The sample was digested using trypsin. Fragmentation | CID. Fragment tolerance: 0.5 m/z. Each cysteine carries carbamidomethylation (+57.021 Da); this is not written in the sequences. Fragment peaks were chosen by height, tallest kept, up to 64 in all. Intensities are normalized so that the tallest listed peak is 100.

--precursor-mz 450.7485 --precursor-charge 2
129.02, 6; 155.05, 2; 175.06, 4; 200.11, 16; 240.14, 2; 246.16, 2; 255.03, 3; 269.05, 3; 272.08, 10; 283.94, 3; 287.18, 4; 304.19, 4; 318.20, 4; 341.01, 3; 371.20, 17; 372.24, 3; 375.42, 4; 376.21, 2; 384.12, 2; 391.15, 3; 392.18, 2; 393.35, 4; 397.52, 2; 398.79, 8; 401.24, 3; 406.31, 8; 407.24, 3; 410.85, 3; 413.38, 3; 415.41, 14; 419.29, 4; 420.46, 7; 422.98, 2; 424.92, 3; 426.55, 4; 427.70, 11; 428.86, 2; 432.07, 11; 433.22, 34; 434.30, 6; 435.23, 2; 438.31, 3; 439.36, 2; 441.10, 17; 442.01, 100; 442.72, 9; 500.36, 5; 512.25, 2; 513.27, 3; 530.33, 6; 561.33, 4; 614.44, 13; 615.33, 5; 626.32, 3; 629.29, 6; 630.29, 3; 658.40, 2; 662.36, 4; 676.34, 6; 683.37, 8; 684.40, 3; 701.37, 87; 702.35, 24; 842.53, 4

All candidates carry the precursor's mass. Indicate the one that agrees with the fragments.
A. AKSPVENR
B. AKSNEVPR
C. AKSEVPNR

It's B: AKSNEVPR. How many b and y ions does each candidate match? 7 for A, 12 for B and 6 for C.

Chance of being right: 0.99
Fragment ions: p-H2O 2+ = 442.01, y6 = 701.37, y6 isotope = 702.35, y3 = 371.20, b2 = 200.11, y7 2+ = 415.41, y5 = 614.44, y2 = 272.08, p-NH3 2+ = 442.72, y6-H2O = 683.37, b6 = 629.29, b5 = 530.33, y4 = 500.36, y5 isotope = 615.33, b3 = 287.18, y1 = 175.06, b4 = 401.24, y3 isotope = 372.24, b6 isotope = 630.29, b5-NH3 = 513.27, b5-H2O = 512.25, b4-NH3 = 384.12